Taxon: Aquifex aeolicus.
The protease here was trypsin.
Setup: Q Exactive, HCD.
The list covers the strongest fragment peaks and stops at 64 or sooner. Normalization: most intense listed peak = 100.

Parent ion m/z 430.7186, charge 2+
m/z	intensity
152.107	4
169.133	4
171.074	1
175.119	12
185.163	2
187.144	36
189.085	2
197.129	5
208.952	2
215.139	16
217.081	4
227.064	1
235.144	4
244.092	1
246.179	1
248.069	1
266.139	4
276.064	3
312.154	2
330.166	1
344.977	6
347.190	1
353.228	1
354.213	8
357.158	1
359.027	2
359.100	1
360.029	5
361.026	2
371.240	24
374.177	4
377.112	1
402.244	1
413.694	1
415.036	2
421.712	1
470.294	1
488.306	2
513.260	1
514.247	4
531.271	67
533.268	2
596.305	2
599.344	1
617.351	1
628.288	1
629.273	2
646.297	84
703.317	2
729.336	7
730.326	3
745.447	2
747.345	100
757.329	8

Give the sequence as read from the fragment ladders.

The precursor sits at m/z 430.7186 with charge 2+, so the neutral mass is 859.423 Da.

The y-ion series, read from the C-terminus, with a start of 19.018 (water plus a proton):
y1 175.119: +156.101 = R
y3 371.240: +196.121 = a mass that would fit P + V
y4 531.271: +160.031 = C(+57.02)
y5 646.297: +115.026 = D
y6 747.345: +101.048 = T
Mass difference, last y ion to MH+: 113.08 = L/I

From the N-terminus, the b series, with one proton (1.007) as its origin:
b2 215.139: +214.132 = a mass that would fit L/I + T
b3 330.166: +115.027 = D

So far the sequence reads LTDC(cam)[196.121]R, with masses in place of the unread parts. Each L may be isoleucine.

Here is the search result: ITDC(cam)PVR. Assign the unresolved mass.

- PV: calculated 196.121, observed 196.121
Total: 859.422 Da calculated, 859.423 Da from the precursor.

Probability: 99%
Fragment annotation:
| m/z | ion |
|---|---|
| 747.345 | y_6 |
| 646.297 | y_5 |
| 531.271 | y_4 |
| 187.144 | a_2 |
| 371.240 | y_3 |
| 215.139 | b_2 |
| 175.119 | y_1 |
| 354.213 | y_3-NH3 |
| 729.336 | y_6-H2O |
| 197.129 | b_2-H2O |
| 266.139 | y_4^2 |
| 217.081 | internal-TD |
| 374.177 | y_6^2 |
| 514.247 | y_4-NH3 |
| 276.064 | internal-DC(cam) |
| 730.326 | y_6-NH3 |
| 629.273 | y_5-NH3 |
| 312.154 | b_3-H2O |
| 189.085 | internal-TD-CO |
| 628.288 | y_5-H2O |
| 377.112 | internal-TDC(cam) |
| 357.158 | internal-C(cam)PV |
| 330.166 | b_3 |
| 421.712 | precursor-H2O^2 |
| 513.260 | y_4-H2O |
| 359.100 | internal-TDC(cam)-H2O |
| 248.069 | internal-DC(cam)-CO |
| 353.228 | y_3-H2O |